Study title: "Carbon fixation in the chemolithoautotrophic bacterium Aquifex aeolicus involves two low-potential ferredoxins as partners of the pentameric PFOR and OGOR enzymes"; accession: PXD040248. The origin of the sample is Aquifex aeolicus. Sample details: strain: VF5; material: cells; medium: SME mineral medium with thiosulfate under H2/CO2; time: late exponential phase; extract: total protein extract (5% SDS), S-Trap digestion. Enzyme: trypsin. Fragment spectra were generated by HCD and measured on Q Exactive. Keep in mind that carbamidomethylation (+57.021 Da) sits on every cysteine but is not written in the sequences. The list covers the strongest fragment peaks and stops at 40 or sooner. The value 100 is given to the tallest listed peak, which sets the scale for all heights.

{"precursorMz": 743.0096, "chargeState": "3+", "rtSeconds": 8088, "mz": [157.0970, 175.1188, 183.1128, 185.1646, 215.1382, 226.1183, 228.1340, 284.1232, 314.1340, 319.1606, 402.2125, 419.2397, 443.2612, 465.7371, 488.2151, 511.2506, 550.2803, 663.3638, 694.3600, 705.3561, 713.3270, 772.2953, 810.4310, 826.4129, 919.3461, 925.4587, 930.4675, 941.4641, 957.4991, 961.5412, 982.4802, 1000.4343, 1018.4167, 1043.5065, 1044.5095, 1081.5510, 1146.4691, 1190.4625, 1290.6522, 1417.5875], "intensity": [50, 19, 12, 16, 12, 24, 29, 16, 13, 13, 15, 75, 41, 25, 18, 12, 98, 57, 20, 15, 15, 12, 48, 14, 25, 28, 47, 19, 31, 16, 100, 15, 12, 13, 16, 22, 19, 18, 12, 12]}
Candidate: GVAPGETCSGTEVGDFIMPFR 99%
PTMs: only the fixed ones | Error: -0.7 ppm | Protein match: Uncharacterized lipoprotein aq_1262 (aq_1262, O67301) | Observed mass: 2226.007 Da | Stretches of unproven order: G1-V2, P4-E6, T7-E12, P19-F20
Identified fragments: [(982.4802, "y8"), (550.2803, "y4"), (419.2397, "y3"), (663.3638, "y5"), (157.0970, "b2"), (810.4310, "y6"), (228.1340, "b3"), (925.4587, "y7"), (226.1183, "int(APG)"), (1081.5510, "y9"), (175.1188, "y1"), (1146.4691, "b12"), (284.1232, "int(PGE)"), (402.2125, "y3-NH3"), (511.2506, "b6"), (1417.5875, "b15")]
Another precursor seems to contribute: VLPGTTMPQLFNPQFDPQAK, 3+, precursor 743.72. Ions: y4 443.2612, y6 705.3561, y8 930.4675, y9 1044.5095